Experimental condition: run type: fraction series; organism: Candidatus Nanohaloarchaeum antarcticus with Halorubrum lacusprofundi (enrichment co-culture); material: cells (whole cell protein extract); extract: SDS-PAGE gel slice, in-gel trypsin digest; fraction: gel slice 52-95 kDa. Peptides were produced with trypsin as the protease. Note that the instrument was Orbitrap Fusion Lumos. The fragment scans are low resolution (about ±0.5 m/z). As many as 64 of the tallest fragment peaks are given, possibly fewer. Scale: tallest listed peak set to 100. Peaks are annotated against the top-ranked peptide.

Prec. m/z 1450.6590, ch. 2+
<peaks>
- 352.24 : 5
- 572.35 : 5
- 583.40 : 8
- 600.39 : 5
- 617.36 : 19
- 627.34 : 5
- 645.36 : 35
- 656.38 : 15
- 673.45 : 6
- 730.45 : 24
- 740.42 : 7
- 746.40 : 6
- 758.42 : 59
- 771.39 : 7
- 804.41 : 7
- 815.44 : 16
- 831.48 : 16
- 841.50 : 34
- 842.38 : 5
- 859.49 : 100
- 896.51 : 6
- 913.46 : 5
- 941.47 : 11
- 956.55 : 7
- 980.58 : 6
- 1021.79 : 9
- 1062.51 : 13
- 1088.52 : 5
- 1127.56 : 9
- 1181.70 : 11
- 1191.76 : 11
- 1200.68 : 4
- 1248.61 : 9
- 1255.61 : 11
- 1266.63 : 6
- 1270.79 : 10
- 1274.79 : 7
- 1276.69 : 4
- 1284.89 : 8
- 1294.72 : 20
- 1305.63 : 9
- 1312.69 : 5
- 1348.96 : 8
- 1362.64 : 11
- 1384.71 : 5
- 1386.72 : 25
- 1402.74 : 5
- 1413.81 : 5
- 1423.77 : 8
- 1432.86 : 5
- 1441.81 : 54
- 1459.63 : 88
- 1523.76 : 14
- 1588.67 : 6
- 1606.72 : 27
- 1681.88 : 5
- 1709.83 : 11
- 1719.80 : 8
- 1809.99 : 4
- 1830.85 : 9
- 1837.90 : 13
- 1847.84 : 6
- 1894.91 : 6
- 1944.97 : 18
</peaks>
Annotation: 859.49 b8; 1459.63 y14; 758.42 b7; 645.36 b6; 841.50 b8-H2O; 1606.72 y15; 730.45 a7 or y14++; 1294.72 b12; 617.36 a6; 1944.97 y18; 831.48 a8; 656.38 y5; 1062.51 y9; 1709.83 b17; 1362.64 y13; 1181.70 b11; 1191.76 b23++; 1305.63 y12; 1021.79 y19++; 1248.61 y11; 1830.85 y17-NH3; 1423.77 b13-H2O; 1719.80 y16; 1284.89 b24++; 740.42 b7-H2O; 771.39 y6; 956.55 b9; 1588.67 y15-H2O; 1266.63 a12; 1847.84 y17; 842.38 y7; 1681.88 a17; 627.34 b6-H2O; 1276.69 b12-H2O
Peptide: GESAYHLTPPQIFPGGGEGYADHWQGE
Match probability: 90%
Formula: C131H178N34O42
Error: +6.8 ppm
Intensity explained: 69%
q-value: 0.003
Precursor neutral mass: 2899.303 Da
Order not fixed by the main ion series: G1-H6, G19-Y20, Q25-E27